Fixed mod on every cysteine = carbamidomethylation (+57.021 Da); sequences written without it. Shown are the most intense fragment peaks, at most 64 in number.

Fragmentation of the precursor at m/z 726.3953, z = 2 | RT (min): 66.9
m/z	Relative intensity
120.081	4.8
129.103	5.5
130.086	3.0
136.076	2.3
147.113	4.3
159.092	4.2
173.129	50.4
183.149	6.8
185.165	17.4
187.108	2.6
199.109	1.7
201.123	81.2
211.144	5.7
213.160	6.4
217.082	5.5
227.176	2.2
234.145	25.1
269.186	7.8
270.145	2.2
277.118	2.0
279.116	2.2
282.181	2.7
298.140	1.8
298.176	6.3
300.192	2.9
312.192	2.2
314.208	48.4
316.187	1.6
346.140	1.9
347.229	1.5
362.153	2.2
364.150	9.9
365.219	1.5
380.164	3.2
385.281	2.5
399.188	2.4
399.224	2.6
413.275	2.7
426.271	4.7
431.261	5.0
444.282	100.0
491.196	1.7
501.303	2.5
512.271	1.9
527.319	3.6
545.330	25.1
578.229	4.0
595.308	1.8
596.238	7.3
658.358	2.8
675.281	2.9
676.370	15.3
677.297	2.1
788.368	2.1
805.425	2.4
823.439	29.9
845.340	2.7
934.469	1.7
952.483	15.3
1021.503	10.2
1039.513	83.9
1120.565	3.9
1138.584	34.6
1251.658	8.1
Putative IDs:
#1 SLLVSEFMTPISK	99%
Error: +1.3 ppm | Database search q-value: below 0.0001 | Source protein: IMP dehydrogenase (FUT82_03890, A0A0B7H1R5) | Position in protein: 160-172 | Precursor neutral mass: 1450.776 Da
Fragment ions:
120.081 → immonium F
129.103 → y1-H2O
130.086 → y1-NH3
147.113 → y1
173.129 → a2
183.149 → PI-CO internal
185.165 → LV-CO internal
187.108 → VS internal
199.109 → TP internal
201.123 → b2
211.144 → PI internal
213.160 → LV internal
217.082 → SE internal
227.176 → LL internal
234.145 → y2
277.118 → EF internal
279.116 → FM internal
282.181 → LVS-H2O internal
298.176 → PIS internal
300.192 → LVS internal
312.192 → TPI internal
314.208 → b3
346.140 → SEF-H2O internal
347.229 → y3
362.153 → FMT-H2O internal
364.150 → SEF internal
380.164 → FMT internal
385.281 → a4
399.224 → TPIS internal
413.275 → b4
426.271 → y4-H2O
444.282 → y4
527.319 → y5-H2O
545.330 → y5
658.358 → y6-H2O
676.370 → y6
805.425 → y7-H2O
823.439 → y7
934.469 → y8-H2O
952.483 → y8
1021.503 → y9-H2O
1039.513 → y9
1120.565 → y10-H2O
1138.584 → y10
1251.658 → y11

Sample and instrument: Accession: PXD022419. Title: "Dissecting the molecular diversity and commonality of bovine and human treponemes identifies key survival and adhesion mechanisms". Sample conditions: organism: Treponema phagedenis; material: cell pellet. Proteolysis: trypsin. The instrument used was Q Exactive.